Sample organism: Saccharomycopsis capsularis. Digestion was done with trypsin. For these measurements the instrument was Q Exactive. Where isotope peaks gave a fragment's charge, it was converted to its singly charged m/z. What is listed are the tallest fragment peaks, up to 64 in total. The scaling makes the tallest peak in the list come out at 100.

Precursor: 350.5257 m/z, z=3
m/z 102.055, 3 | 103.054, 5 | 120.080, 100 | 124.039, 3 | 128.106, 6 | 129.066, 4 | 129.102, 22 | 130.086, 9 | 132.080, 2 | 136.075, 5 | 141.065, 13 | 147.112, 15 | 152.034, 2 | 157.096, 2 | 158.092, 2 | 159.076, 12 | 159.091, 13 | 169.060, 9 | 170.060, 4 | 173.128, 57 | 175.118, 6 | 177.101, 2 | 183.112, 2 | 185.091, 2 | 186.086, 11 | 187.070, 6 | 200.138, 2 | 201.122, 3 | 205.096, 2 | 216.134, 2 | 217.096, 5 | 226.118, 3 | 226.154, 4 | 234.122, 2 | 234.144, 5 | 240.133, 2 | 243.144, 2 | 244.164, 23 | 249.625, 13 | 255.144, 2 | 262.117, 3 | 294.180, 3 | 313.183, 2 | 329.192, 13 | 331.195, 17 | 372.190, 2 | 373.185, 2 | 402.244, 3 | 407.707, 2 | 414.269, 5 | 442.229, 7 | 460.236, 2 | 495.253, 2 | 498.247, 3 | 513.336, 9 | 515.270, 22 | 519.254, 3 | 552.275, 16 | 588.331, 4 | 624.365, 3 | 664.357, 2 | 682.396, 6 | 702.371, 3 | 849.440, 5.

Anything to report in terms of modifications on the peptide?
No reportable modification.

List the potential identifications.
  SIFNKEPSK (prob. 99%)

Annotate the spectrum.
y1: 147.112
y2: 234.144
y3: 331.195
y4: 460.236
y5: 588.331
y6: 702.371
y7: 849.440
b2: 201.122
y1-H2O: 129.102
y1-NH3: 130.086
y2-H2O: 216.134
y3-H2O: 313.183
y3-H2O++: 157.096
y4-H2O: 442.229
b2-H2O: 183.112
a2: 173.128
int(PS): 185.091
int(FN-CO): 234.122
int(NK): 243.144
int(FN): 262.117
int(FNKE): 519.254
imm(E): 102.055
imm(F): 120.080